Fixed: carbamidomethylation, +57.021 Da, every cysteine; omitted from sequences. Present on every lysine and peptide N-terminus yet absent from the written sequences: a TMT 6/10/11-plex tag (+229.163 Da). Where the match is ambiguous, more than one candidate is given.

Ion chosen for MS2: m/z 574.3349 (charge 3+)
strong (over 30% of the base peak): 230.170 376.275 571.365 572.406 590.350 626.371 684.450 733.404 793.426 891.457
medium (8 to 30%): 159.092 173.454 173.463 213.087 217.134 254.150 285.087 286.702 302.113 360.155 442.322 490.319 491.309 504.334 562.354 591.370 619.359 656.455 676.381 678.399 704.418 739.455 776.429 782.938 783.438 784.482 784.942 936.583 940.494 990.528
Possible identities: {"FIENELEIQK": "98%"}
Modifications: only the fixed ones
Calculated mass: 1719.9813 Da
Backbone bonds with an ion: 5 of 9
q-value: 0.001
Taxon: Homo sapiens
Neutral mass: 1719.983 Da
Order not shown by the fragments: F1-I2, E5-I8
Annotation:
230.170  whole tag
376.275  y1
490.319  b2
504.334  y2
591.370  a3
619.359  b3
733.404  b4
Probable co-eluting peptide: FNVWDVGGQDK [z=3] - b3 590.350, y4 676.381, b4 776.429, b5 891.457

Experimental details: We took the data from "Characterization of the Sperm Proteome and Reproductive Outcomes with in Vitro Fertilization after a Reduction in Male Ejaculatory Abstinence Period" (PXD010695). Source organism: Homo sapiens. Sample conditions: material: sperm from semen; clinical group: normal. The proteins underwent trypsin digestion. The instrument in this experiment was Orbitrap Fusion; ions were fragmented by HCD.